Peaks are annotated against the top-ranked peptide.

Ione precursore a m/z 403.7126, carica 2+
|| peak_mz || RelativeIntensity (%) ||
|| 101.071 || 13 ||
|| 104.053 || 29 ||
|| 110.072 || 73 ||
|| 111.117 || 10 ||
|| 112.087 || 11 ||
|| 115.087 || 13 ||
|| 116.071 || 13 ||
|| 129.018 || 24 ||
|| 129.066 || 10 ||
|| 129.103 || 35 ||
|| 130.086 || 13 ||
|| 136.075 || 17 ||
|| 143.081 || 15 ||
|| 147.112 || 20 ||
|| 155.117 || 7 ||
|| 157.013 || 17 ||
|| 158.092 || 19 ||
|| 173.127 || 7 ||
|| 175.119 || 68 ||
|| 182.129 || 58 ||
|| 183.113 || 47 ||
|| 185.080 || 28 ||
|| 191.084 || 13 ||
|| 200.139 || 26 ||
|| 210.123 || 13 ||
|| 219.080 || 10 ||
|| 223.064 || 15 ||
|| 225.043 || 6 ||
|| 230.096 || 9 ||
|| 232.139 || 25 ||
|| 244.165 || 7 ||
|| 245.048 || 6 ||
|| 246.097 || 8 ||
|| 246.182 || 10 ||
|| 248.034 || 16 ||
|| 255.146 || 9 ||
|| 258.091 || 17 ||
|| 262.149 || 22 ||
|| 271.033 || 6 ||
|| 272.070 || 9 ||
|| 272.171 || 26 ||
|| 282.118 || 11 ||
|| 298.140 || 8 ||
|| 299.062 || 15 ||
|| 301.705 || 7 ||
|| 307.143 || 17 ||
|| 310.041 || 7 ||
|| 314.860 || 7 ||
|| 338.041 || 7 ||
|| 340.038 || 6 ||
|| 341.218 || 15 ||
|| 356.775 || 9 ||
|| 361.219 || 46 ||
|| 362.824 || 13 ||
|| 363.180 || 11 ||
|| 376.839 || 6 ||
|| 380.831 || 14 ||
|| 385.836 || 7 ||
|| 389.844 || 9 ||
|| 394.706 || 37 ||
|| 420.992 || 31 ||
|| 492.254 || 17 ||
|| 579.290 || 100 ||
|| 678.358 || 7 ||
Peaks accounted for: 175.12 y1; 262.15 y2; 361.22 y3; 492.25 y4; 579.29 y5; 678.36 y6; 158.09 y1-NH3; 210.12 b2-H2O; 298.14 b3-NH3; 101.07 a1; 200.14 a2; 394.71 prec-H2O++; 104.05 M immonium; 112.09 R-NH3 immonium
Leading candidate: QVSMVSR, 99%
Modifications: none; Elemental formula: C32H59N11O11S; Theoretical neutral mass: 805.4116 Da; Precursor error: -1.2 ppm; Explained intensity: 34%; Neutral mass: 805.411 Da; Cleavage: one end was not made by the enzyme; Order taken from the database: none

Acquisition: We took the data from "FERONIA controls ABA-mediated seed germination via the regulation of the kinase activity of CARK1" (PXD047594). The sample under study is from Arabidopsis thaliana. Sample details: material: immunoprecipitated protein; extract: immunoprecipitation, tryptic digest. Proteins were digested with trypsin. The spectra come from Q Exactive HF, and fragmentation was by HCD.